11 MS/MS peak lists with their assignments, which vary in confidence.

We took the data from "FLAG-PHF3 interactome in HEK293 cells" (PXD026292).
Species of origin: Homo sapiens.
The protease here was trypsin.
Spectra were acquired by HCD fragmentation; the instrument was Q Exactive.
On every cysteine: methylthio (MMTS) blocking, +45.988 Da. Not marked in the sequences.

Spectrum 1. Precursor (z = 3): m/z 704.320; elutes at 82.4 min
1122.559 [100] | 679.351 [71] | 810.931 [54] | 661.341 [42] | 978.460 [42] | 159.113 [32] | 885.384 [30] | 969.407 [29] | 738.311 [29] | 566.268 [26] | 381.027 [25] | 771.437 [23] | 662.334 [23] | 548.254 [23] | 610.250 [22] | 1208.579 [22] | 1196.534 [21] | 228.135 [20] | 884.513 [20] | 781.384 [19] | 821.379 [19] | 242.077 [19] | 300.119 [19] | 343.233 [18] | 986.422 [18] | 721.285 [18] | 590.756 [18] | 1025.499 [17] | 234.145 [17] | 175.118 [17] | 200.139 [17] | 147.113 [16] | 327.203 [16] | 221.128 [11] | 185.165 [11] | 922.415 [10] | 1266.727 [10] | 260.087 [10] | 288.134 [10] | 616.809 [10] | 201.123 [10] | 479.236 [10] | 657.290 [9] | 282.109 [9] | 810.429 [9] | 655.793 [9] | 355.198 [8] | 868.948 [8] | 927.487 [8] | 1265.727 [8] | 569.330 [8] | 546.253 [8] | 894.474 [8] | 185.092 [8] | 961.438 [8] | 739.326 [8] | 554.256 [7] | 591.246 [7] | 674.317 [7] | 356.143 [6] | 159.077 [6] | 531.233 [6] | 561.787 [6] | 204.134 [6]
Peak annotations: 147.11 y1+, 234.15 y2+, 610.25 y5+, 738.31 y6+, 885.38 y7+, 986.42 y8+, 228.14 b2+, 479.24 b4+, 566.27 b5+, 679.35 b6+, 978.46 b9+, 546.25 y5-CH4SO+, 721.29 y6-NH3+, 821.38 y7-CH4SO+, 969.41 y8-NH3+, 548.25 b5-H2O+, 661.34 b6-H2O+, 961.44 b9-NH3+, 1208.58 b11-H2O+, 200.14 a2+, 185.09 internal PS, 201.12 internal SL, 282.11 internal PSD-H2O, 300.12 internal PSD
Top candidate: NLNHSLPSDFTFQNM(ox)N(deam)SK (0.65) or NLNHSLPSDFTFQN(deam)M(ox)NSK (0.35)
The fragments leave the site open.

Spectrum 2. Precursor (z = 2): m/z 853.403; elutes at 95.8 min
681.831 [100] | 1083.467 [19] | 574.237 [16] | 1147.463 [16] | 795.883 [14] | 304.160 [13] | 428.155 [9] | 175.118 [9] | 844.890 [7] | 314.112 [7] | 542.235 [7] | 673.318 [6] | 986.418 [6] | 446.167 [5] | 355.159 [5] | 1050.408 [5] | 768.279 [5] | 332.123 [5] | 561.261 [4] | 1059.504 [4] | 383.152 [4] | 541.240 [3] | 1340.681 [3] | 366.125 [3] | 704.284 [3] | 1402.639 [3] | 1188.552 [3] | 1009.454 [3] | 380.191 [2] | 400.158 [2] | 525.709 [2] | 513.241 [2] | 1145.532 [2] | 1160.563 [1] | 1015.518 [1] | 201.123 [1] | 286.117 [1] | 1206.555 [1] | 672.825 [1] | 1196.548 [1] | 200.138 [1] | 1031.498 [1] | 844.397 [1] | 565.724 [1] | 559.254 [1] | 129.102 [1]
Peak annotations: 175.12 y1+, 304.16 y2+, 561.26 y4+, 1340.68 y11+, 366.13 b3+, 1145.53 b10+, 1402.64 b12+, 844.40 precursor-H2O++, 844.89 precursor-NH3++
Top candidate: DLDPNNVIIEQEER + a sodium ion in place of a proton (+21.982 Da) (site open) (0.30) or another sequence or form (0.70)

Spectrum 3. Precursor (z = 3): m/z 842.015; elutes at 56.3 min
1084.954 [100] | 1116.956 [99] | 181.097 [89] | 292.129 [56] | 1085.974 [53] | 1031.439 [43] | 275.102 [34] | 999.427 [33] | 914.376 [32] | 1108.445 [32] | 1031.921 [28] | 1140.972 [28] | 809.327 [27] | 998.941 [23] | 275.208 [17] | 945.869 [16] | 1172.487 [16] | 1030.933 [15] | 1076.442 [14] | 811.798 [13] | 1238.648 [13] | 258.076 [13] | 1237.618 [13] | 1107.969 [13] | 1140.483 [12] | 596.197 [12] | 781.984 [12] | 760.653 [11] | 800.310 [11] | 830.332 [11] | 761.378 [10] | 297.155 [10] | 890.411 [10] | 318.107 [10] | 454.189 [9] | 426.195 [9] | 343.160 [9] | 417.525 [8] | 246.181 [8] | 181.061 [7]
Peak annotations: 275.21 y2+, 761.38 y6+, 890.41 y7+, 945.87 y15++, 1030.93 y17++, 1116.96 y19++, 292.13 b2+, 1084.95 y19-CH4SO++, 1108.45 y19-NH3++, 275.10 b2-NH3+, 343.16 internal GDGI
Top candidate: YQGDGIVEDEEETM(ox)ENNEEKK, carrying a sodium ion in place of a proton (+21.982 Da) at an undetermined site (0.40) or another sequence or form (0.60)

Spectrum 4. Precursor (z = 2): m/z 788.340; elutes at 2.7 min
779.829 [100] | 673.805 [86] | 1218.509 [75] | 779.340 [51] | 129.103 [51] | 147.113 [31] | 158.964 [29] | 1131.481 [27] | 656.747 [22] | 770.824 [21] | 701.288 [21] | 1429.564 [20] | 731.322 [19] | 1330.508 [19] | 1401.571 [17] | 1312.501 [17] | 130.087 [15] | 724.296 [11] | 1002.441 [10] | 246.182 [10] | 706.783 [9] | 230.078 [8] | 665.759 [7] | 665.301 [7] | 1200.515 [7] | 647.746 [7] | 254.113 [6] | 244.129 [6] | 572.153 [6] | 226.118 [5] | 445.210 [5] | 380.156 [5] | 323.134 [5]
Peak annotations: 147.11 y1+, 246.18 y2+, 1002.44 y9+, 1131.48 y10+, 1218.51 y11+, 673.81 y12++, 731.32 y13++, 230.08 b2+, 445.21 b4+, 1330.51 b12+, 665.76 b12++, 1429.56 b13+, 129.10 y1-H2O+, 130.09 y1-NH3+, 1200.52 y11-H2O+, 665.30 y12-NH3++, 1312.50 b12-H2O+, 656.75 b12-H2O++, 706.78 b13-NH3++, 1401.57 a13+, 779.34 precursor-H2O++, 779.83 precursor-NH3++, 244.13 internal DK
Top candidate: NDKSEEEQSSSSVK, carrying a sodium ion in place of a proton (+21.982 Da) at an undetermined site (0.90)

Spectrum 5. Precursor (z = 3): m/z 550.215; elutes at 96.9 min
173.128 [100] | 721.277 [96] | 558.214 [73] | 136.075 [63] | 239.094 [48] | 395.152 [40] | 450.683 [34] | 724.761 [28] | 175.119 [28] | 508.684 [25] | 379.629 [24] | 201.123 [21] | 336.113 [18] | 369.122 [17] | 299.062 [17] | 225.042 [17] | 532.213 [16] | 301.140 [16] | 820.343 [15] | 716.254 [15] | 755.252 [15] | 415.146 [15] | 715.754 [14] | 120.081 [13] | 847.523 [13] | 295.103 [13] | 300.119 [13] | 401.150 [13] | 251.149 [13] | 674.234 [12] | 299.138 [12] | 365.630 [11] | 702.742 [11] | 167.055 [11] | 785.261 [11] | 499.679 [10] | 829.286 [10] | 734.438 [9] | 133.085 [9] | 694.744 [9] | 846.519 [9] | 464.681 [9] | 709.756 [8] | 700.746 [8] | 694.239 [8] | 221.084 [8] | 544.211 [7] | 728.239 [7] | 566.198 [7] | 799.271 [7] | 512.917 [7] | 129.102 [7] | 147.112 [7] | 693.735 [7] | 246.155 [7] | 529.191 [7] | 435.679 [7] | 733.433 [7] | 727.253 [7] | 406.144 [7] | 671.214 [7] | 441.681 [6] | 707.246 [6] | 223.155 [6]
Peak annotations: 175.12 y1+, 246.16 y2+, 395.15 y3+, 558.21 y4+, 721.28 y5+, 820.34 y6+, 566.20 y9++, 674.23 y11++, 724.76 y12++, 201.12 b2+, 671.21 b6+, 829.29 b8+, 715.75 y12-H2O++, 173.13 a2+, 544.21 precursor-H2O+++, 136.08 Y immonium, 716.25 y12-H2O++ isotope
Top candidate: SLTSEDSAVYYCAR plus a calcium ion in place of two protons (+37.947 Da), site not determined (0.90)

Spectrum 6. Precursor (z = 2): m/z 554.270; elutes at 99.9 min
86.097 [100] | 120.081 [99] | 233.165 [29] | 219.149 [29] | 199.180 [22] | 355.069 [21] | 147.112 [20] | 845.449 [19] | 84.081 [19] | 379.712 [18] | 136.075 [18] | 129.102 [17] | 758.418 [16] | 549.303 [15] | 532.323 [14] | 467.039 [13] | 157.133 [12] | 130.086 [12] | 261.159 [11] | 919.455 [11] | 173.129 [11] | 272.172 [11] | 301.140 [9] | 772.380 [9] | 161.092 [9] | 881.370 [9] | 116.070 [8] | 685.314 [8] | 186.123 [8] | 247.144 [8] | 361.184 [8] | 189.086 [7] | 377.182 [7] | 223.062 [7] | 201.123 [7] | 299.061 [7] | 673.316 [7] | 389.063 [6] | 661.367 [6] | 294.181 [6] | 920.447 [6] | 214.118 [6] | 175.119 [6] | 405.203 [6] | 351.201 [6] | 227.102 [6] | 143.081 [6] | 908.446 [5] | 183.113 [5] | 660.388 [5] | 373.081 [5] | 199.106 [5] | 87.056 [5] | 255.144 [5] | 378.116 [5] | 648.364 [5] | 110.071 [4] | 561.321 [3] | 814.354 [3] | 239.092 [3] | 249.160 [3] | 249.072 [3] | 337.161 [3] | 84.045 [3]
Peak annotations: 147.11 y1+, 294.18 y2+, 673.32 y5+, 337.16 y5++, 772.38 y6+, 919.46 y7+, 189.09 b2+, 685.31 b6+, 814.35 b7+, 129.10 y1-H2O+, 130.09 y1-NH3+, 161.09 a2+, 84.05 E-H2O immonium, 84.08 K-NH3 immonium, 86.10 L/I immonium, 120.08 F immonium
Top candidate: STFVLDEFK, carrying a sodium ion in place of a proton (+21.982 Da) at an undetermined site (0.75) or another sequence or form (0.25)

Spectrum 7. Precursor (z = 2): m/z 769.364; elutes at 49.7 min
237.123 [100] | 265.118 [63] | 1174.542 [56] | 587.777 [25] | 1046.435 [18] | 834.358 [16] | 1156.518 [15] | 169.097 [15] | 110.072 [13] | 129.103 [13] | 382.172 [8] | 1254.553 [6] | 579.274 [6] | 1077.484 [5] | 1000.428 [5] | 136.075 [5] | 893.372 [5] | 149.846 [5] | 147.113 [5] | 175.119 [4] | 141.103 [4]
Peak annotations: 147.11 y1+, 893.37 y8+, 1077.48 y10+, 1174.54 y11+, 587.78 y11++, 265.12 b2+, 1254.55 b12+, 129.10 y1-H2O+, 237.12 a2+, 141.10 internal PA-CO, 169.10 internal PA, 110.07 H immonium, 136.08 Y immonium
Top candidate: TYVPALEQSADGHK + a sodium ion in place of a proton (+21.982 Da) (site open) (0.40) or another sequence or form (0.60)

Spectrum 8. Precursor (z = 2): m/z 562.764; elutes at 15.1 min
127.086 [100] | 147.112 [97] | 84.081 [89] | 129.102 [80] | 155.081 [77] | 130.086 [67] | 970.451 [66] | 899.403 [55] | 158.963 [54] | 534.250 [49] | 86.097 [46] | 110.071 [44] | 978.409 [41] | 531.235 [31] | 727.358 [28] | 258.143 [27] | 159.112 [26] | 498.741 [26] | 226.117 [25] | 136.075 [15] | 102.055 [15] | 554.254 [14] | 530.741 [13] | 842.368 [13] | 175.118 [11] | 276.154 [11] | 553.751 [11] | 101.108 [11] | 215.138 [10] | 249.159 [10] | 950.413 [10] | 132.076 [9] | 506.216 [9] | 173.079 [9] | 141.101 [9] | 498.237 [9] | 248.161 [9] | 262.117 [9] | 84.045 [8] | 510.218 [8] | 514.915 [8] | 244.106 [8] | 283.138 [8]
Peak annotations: 147.11 y1+, 727.36 y7+, 899.40 y9+, 970.45 y10+, 534.25 y11++, 155.08 b2+, 226.12 b3+, 283.14 b4+, 978.41 b11+, 129.10 y1-H2O+, 130.09 y1-NH3+, 127.09 a2+, 950.41 a11+, 553.75 precursor-H2O++, 554.25 precursor-NH3++, 258.14 internal VAS, 84.08 K-NH3 immonium, 101.11 K immonium
Top candidate: GPAGDATVASEK and a sodium ion in place of a proton (+21.982 Da), position not fixed by the fragments (0.90)

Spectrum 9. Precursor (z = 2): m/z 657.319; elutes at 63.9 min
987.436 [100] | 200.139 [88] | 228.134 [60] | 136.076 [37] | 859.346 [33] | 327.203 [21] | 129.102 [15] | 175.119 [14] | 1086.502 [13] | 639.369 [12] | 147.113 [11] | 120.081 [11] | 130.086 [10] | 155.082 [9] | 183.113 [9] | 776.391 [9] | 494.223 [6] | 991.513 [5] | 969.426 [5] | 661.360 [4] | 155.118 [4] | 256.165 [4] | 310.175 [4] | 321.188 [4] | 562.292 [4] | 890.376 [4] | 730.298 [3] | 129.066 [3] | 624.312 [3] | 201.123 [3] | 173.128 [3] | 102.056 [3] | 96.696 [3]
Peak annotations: 147.11 y1+, 890.38 y8+, 987.44 y9+, 494.22 y9++, 1086.50 y10+, 228.13 b2+, 327.20 b3+, 129.10 y1-H2O+, 130.09 y1-NH3+, 969.43 y9-H2O+, 310.18 b3-NH3+, 200.14 a2+, 155.08 internal PG, 102.06 E immonium, 136.08 Y immonium
Top candidate: NLVPGESVYGEK + a sodium ion in place of a proton (+21.982 Da) (site open) (0.40) or another sequence or form (0.60)

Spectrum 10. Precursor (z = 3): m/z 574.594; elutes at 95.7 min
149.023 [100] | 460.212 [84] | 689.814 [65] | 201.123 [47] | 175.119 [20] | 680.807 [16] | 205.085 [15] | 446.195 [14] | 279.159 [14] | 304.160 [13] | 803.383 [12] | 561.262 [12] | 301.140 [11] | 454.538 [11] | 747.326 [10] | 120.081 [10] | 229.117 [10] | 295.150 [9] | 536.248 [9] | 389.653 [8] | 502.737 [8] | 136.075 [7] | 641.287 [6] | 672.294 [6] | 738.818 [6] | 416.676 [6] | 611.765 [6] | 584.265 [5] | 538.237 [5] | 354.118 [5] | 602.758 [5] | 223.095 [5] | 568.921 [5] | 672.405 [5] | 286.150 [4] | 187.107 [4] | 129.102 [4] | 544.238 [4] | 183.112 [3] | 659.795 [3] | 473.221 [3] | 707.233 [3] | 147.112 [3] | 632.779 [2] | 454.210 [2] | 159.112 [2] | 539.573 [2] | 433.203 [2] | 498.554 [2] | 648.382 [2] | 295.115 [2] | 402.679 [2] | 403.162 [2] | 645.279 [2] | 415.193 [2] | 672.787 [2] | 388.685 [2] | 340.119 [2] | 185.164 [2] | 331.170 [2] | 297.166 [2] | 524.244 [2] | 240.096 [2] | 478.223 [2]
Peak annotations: -
Top candidate: unassigned

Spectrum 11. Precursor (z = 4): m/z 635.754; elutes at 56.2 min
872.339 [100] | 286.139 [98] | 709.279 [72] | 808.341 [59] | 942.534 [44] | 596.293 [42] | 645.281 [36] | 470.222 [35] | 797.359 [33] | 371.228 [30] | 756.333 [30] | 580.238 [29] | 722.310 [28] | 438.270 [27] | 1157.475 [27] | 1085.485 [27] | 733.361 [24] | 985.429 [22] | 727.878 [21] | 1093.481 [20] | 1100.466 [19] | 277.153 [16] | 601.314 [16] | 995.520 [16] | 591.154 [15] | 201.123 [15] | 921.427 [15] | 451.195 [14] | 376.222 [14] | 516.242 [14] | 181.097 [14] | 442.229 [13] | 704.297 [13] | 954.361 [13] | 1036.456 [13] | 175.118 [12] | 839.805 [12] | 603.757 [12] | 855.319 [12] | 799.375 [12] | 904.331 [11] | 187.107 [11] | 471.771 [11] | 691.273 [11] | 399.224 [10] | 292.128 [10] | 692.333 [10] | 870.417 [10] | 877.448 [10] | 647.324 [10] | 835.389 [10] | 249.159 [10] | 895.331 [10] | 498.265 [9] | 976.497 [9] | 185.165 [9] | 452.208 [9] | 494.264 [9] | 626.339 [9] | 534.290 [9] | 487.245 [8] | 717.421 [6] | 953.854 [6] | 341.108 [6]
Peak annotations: 647.32 y5+, 839.81 y13++, 904.33 y14++, 953.85 y15++, 292.13 b2+, 733.36 b7+, 895.33 y14-H2O++, 954.36 y15++ isotope
Top candidate: YQGDGIVEDEEETM(ox)ENNEEKK with a calcium ion in place of two protons (+37.947 Da); the site is not settled (0.40) or another sequence or form (0.60)